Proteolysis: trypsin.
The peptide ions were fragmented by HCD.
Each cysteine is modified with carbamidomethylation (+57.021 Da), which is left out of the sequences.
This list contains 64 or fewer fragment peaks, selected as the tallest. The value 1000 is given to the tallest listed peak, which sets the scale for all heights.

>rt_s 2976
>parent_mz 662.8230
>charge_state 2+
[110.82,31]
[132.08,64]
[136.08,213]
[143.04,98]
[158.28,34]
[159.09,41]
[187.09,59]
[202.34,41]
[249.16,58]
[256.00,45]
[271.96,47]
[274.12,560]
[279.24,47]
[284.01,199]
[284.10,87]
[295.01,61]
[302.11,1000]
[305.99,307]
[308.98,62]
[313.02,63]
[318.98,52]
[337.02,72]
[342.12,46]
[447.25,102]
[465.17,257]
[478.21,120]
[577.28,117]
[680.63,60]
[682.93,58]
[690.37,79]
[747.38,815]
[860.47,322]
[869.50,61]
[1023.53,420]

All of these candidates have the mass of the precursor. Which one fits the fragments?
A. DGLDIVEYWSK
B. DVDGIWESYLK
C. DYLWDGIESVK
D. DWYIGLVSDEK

D = DWYIGLVSDEK. Match counts for b and y ions: 0 for A, 0 for B, 1 for C and 8 for D.

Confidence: secure, 99%
Fragment assignments:
mz,ion
478.21,y4
577.28,y5
690.37,y6
747.38,y7
860.47,y8
1023.53,y9
302.11,b2
465.17,b3
284.10,b2-H2O
274.12,a2
447.25,int YIGL
136.08,Y immonium
159.09,W immonium